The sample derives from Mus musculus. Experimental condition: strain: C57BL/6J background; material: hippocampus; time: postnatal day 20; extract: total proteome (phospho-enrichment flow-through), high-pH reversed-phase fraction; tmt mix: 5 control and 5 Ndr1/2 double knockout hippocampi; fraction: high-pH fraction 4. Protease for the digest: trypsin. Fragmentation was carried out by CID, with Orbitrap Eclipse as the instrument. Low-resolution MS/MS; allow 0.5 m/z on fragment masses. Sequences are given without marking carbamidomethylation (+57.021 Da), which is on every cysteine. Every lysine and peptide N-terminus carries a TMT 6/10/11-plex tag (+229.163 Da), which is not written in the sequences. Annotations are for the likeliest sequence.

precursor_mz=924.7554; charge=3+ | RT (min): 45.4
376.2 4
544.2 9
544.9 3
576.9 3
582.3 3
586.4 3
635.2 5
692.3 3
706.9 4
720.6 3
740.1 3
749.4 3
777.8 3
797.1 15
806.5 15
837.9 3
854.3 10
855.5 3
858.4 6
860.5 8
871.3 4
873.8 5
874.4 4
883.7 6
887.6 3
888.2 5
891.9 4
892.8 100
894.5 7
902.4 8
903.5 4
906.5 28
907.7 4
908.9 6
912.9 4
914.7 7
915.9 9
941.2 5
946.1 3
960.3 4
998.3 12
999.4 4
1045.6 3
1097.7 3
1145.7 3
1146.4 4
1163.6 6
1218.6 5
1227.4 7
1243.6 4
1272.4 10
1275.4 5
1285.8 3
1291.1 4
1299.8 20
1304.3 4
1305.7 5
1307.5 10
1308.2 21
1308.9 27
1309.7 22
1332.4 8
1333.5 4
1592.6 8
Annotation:
- b28 2+, 1299.8
- y18 2+ or y9, 797.1
- b16 2+, 806.5
- y12, 998.3
- y10, 854.3
- y16, 1332.4
- y18, 1592.6
- b26 2+, 1227.4
- b5, 635.2
- y11, 941.2
- y15, 1275.4
- y28 2+, 1243.6
- y12 13C, 999.4
- y16 13C, 1333.5
- b22 2+, 1045.6
- b14 2+, 749.4
- b6, 692.3
- y10 13C, 855.5
- b15 2+, 777.8
Best match: GGSFGGR(me)SSGSPYGGGYGSGGGSGGYGSR (likely)
Measured neutral mass: 2771.244 Da